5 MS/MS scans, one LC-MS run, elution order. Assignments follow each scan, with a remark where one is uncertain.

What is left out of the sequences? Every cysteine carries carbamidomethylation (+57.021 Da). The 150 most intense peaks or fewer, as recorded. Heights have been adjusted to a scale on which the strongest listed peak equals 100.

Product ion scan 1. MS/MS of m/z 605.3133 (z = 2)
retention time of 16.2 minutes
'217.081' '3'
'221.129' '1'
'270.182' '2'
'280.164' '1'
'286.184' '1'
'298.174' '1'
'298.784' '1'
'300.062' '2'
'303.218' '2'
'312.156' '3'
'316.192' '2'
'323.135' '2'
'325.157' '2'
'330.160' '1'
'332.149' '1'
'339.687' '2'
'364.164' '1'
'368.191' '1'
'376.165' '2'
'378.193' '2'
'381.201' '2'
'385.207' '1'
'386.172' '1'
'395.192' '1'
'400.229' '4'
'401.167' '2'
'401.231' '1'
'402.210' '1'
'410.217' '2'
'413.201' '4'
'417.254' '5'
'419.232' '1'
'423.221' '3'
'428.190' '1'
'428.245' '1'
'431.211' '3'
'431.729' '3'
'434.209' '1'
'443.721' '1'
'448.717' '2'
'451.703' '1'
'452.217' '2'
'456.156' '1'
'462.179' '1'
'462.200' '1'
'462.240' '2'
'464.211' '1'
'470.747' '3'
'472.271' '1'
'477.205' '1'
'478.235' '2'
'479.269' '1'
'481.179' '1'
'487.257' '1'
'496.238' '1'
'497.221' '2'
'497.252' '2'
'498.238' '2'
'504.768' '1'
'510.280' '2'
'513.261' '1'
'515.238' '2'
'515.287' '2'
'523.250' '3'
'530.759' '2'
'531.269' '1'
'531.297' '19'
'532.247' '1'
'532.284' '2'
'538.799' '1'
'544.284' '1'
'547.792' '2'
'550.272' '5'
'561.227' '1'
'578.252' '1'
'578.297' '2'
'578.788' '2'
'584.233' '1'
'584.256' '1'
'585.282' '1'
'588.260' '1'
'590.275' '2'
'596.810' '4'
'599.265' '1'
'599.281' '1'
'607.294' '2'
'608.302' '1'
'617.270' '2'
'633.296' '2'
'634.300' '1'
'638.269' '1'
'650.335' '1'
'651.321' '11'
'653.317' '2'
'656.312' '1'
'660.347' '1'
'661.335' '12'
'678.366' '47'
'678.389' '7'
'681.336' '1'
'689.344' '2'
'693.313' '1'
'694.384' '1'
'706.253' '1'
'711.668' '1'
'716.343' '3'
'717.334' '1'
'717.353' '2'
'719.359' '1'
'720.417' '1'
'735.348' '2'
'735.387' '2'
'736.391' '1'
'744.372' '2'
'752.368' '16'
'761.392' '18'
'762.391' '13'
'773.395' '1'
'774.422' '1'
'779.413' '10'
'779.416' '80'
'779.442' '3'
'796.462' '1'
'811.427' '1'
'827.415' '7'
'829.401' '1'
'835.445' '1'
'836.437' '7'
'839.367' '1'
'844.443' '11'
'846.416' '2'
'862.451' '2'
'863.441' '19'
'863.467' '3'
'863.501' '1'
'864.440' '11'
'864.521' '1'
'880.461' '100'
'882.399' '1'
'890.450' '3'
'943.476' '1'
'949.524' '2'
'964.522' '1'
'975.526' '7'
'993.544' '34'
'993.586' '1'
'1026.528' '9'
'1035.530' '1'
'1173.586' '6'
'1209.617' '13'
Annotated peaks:
  217.081 b2
  286.184 y2-NH3
  303.218 y2
  312.156 b3-H2O
  330.160 b3
  339.687 y5^2
  381.201 y6-H2O^2
  400.229 y3-NH3
  401.231 y3-NH3 M+1
  413.201 b4-H2O
  417.254 y3
  431.211 b4
  431.729 y7-H2O^2
  464.211 int(TTFN)
  477.205 int(TFNN)
  523.250 b9-H2O^2
  531.297 y4
  538.799 y9-H2O^2
  547.792 y9^2
  661.335 y5-NH3
  678.366 y5
  761.392 y6-H2O
  762.391 y6-H2O M+1
  779.416 y6
  862.451 y7-H2O
  863.441 y7-NH3
  864.440 y7-NH3 M+1
  880.461 y7
  975.526 y8-H2O
  993.544 y8
  1209.617 prec
Peptide: DTLTTFNNRK
Certainty: 99%
Other possibilities: none
Share of listed intensity explained: 62%
Cleavages seen: 8 of 9
Observed mass: 1208.612 Da
Stretches of unproven order: R9-K10

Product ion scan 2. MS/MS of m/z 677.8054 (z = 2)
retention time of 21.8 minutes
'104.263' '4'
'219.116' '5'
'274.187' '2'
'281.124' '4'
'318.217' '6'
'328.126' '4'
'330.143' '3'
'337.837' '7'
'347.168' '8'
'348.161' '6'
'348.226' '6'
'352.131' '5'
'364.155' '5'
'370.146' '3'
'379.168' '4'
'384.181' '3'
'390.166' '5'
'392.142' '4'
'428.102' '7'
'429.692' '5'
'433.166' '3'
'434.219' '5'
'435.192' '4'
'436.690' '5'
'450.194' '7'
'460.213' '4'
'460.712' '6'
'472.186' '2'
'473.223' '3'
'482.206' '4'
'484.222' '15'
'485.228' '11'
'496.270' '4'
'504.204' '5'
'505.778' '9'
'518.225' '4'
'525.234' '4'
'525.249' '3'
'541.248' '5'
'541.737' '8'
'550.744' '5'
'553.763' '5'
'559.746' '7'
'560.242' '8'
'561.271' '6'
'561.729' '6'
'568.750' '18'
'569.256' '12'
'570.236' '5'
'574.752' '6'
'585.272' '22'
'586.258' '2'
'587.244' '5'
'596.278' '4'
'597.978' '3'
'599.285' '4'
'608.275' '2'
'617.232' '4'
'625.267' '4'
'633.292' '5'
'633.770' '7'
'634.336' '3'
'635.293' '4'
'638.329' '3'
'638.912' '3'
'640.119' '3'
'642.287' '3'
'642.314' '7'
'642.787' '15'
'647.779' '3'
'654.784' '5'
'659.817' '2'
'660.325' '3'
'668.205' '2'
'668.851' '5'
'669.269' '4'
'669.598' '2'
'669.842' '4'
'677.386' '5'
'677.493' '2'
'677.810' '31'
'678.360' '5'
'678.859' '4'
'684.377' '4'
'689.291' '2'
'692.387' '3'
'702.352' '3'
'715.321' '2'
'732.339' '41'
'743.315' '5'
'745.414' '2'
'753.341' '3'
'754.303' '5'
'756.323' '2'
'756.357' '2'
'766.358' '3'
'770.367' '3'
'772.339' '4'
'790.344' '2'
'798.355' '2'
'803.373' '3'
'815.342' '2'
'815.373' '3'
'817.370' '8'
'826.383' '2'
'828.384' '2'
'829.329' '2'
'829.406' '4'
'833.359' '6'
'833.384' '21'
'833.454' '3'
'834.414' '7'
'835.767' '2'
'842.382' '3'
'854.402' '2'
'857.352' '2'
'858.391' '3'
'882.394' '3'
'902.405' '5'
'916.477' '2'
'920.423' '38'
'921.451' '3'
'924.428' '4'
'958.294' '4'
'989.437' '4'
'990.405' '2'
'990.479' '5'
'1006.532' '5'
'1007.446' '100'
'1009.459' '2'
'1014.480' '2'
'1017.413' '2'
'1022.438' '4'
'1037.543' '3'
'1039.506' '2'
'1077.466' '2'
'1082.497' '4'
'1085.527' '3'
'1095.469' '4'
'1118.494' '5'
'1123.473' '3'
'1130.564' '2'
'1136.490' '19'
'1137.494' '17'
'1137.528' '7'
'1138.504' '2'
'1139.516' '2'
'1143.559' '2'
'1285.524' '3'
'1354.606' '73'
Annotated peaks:
  219.116 b2
  330.143 b3-H2O
  347.168 y3
  348.161 b3
  435.192 b4
  460.712 y8^2
  484.222 y4
  504.204 b5-H2O
  559.746 y10-H2O^2
  560.242 y10-NH3^2
  568.750 y10^2
  569.256 y10^2 M+1
  585.272 y5
  633.292 y11-H2O^2
  633.770 y11-NH3^2
  642.287 y11^2
  715.321 y6-NH3
  732.339 y6
  815.373 y7-H2O
  833.384 y7
  902.405 y8-H2O
  920.423 y8
  989.437 y9-H2O
  990.405 y9-NH3
  1007.446 y9
  1095.469 a10
  1118.494 y10-H2O
  1123.473 b10
  1136.490 y10
  1137.494 y10 M+1
  1138.504 y10 M+2
  1139.516 y10 M+3
  1354.606 prec
Peptide: AFESSTFTHDGR
Certainty: 99%
Other possibilities: none
Share of listed intensity explained: 49%
Cleavages seen: 10 of 11
From protein: Peptidase A1 domain-containing protein (LOC118938828, A0A8C7PGZ0)
Observed mass: 1353.596 Da
Stretches of unproven order: G11-R12

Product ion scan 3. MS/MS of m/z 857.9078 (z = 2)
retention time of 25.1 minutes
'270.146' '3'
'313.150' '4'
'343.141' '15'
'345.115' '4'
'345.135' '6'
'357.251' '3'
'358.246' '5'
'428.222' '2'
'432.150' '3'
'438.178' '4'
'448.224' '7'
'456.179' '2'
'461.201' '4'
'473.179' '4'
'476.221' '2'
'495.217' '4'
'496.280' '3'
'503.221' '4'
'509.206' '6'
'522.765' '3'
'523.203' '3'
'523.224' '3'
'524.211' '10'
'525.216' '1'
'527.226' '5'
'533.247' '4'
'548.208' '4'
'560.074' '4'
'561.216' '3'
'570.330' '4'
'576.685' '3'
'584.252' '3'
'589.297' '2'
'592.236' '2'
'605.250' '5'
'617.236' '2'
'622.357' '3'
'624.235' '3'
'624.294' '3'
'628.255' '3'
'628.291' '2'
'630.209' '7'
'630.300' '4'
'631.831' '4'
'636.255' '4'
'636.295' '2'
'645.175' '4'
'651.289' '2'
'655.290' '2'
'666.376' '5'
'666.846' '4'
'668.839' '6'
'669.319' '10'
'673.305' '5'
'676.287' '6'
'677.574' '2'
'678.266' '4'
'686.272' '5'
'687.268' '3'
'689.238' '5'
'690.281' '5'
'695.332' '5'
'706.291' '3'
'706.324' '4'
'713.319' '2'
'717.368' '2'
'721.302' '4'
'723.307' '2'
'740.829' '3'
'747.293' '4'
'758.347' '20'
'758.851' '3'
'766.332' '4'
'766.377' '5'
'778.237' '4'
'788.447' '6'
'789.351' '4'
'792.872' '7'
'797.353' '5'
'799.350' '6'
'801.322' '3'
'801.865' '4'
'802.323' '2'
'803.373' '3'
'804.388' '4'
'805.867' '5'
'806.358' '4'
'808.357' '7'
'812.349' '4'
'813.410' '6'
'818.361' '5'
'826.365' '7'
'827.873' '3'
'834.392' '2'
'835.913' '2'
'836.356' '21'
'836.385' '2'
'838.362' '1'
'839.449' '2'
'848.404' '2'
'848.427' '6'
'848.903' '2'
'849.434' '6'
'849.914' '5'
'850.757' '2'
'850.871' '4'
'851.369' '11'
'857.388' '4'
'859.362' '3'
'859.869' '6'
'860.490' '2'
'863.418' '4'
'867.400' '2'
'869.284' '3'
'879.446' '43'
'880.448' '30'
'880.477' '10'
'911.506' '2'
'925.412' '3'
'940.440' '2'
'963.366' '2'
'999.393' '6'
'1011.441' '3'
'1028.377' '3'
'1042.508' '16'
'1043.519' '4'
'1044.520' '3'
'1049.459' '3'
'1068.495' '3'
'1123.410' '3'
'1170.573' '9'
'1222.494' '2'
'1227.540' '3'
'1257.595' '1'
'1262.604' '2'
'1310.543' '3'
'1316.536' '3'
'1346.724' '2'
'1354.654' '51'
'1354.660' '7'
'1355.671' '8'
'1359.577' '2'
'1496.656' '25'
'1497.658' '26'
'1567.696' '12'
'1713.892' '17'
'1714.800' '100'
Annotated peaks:
  313.150 int(PSQ)
  343.141 b3-H2O
  357.251 y3
  432.150 int(SCPS)
  473.179 int(CPSQ)
  527.226 b5-H2O
  622.357 y5
  655.290 b6-H2O
  668.839 y11-H2O^2
  669.319 y11-NH3^2
  673.305 b6
  818.361 b7-H2O
  836.356 b7
  848.903 prec-H2O^2
  879.446 y7
  880.448 y7 M+1
  1042.508 y8
  1043.519 y8 M+1
  1044.520 y8 M+2
  1170.573 y9
  1257.595 y10
  1354.660 y11
  1355.671 y11 M+1
  1496.656 y12-H2O
  1497.658 y12-NH3
  1714.800 prec
Peptide: LSCPSQYPCQHPIK
Certainty: 90%
Other possibilities: none
Share of listed intensity explained: 40%
Cleavages seen: 7 of 13
Observed mass: 1713.801 Da
Stretches of unproven order: L1-C3, P8-C9, Q10-H11, P12-K14

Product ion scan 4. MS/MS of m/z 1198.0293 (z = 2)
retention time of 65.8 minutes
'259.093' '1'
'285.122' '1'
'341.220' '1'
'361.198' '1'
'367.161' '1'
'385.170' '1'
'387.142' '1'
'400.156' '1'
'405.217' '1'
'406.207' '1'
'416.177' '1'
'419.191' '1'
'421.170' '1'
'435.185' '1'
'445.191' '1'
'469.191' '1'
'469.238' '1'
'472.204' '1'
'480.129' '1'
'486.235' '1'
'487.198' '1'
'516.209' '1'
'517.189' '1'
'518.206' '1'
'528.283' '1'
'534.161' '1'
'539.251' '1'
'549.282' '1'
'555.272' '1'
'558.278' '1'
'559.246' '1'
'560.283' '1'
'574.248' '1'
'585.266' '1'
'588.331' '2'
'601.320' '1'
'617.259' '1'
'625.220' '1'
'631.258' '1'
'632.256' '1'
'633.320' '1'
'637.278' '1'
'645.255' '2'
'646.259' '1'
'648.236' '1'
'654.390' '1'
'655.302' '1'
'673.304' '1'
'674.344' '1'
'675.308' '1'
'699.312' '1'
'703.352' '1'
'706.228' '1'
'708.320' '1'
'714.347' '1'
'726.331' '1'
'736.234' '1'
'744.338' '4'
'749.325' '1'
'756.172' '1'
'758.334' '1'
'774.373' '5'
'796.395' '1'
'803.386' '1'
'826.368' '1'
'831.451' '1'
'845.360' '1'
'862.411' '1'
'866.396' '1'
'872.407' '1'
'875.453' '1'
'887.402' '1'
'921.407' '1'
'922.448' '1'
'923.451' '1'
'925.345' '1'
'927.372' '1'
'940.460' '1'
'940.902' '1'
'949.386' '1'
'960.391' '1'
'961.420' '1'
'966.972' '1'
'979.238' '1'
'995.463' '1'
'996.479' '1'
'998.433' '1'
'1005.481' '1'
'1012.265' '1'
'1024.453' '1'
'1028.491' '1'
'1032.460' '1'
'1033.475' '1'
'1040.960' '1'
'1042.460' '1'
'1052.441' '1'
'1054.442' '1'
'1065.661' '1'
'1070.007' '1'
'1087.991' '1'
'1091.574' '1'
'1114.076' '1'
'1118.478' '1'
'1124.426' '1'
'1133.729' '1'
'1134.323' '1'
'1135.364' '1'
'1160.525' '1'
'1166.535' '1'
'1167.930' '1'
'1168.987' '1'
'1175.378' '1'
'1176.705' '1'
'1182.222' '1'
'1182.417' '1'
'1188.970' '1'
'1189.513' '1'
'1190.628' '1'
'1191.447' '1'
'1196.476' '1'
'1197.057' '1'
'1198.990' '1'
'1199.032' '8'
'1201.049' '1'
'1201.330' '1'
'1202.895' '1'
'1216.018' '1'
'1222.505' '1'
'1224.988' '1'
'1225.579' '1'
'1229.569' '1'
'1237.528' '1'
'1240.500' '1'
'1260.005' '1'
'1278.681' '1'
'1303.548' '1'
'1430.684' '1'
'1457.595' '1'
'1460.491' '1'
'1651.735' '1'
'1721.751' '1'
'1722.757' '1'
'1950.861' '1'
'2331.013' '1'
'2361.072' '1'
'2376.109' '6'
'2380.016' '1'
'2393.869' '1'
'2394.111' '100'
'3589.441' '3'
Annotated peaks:
  445.191 b4
  558.278 b5
  655.302 b6-H2O
  673.304 b6
  726.331 b7-H2O
  744.338 b7
  774.373 y8
  826.368 y16^2
  921.407 y9
  922.448 b9-H2O
  940.460 b9
  1052.441 y10
  1189.513 prec-NH3^2
  1229.569 b12
  1237.528 y12
  1651.735 y16
  1950.861 y19
Peptide: SVEEIDAPVSMANMM[Oxidation]PETSAGGR
Certainty: 20%
Other possibilities: SVEEIDAPVSMANM[Oxidation]MPETSAGGR, 20%; SVEEIDAPVSM[Oxidation]ANMMPETSAGGR, 15%
Same sequence; the site is what is uncertain.
Observed mass: 2394.044 Da

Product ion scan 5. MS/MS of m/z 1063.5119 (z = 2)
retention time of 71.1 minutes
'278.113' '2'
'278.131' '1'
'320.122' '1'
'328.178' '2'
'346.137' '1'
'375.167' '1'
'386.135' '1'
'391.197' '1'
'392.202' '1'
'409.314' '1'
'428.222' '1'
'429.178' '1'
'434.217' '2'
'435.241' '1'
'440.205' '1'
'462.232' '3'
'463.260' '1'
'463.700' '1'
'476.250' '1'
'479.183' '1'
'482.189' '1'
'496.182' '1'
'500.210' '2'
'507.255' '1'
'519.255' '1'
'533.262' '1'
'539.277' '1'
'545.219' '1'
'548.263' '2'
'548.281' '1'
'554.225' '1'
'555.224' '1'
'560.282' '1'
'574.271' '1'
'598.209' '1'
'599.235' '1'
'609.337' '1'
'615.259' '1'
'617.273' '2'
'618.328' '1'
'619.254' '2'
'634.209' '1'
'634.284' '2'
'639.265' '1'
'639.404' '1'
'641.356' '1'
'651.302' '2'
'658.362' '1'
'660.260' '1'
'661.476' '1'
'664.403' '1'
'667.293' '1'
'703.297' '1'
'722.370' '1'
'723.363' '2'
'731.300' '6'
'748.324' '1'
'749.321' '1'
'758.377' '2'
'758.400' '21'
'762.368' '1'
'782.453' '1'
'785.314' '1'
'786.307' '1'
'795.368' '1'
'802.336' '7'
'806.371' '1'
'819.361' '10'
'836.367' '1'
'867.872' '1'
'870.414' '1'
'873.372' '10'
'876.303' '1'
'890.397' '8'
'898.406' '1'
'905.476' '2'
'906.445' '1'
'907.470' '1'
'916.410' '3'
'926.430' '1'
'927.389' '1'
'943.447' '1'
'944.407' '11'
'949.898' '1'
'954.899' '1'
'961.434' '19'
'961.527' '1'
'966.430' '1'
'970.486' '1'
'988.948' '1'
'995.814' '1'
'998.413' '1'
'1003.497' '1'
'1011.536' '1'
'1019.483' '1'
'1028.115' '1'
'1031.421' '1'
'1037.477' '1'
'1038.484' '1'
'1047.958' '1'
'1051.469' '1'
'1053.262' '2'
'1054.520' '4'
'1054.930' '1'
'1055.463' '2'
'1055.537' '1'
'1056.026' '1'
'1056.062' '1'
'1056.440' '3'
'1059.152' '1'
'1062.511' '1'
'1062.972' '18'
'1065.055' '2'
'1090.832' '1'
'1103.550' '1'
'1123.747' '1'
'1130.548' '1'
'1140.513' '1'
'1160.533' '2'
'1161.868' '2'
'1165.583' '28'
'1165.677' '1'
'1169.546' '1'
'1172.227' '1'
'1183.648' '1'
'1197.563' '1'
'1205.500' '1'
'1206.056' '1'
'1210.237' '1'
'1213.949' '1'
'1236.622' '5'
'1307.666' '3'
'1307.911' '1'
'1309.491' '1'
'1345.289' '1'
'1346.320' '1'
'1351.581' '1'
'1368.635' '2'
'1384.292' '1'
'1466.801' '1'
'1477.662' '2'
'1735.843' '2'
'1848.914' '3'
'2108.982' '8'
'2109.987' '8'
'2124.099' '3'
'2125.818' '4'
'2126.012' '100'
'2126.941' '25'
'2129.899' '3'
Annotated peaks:
  278.113 b2
  391.197 b3
  434.217 y4
  462.232 b4
  519.255 b5
  548.263 y5
  618.328 int(PYFPL)
  634.284 b6
  731.300 b7-NH3
  748.324 b7
  758.400 y7
  795.368 y15-H2O^2
  802.336 b8-NH3
  819.361 b8
  873.372 b9-NH3
  890.397 b9
  905.476 y8
  944.407 b10-NH3
  961.434 b10
  1054.520 prec-H2O^2
  1165.583 y10
  1236.622 y11
  1307.666 y12
  1351.581 b13-NH3
  1368.635 b13
  1735.843 y17
  1848.914 y18
  2126.012 prec
Peptide: YNLAGDNAAAPYFPLNGETK
Certainty: 99%
Other possibilities: none
Share of listed intensity explained: 57%
Cleavages seen: 13 of 19
Observed mass: 2125.009 Da
Stretches of unproven order: Y1-N2, P11-Y12, P14-L15, G17-K20

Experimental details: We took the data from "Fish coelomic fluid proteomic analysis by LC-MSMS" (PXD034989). Protein digestion was performed with trypsin. Analysis was carried out on timsTOF Pro.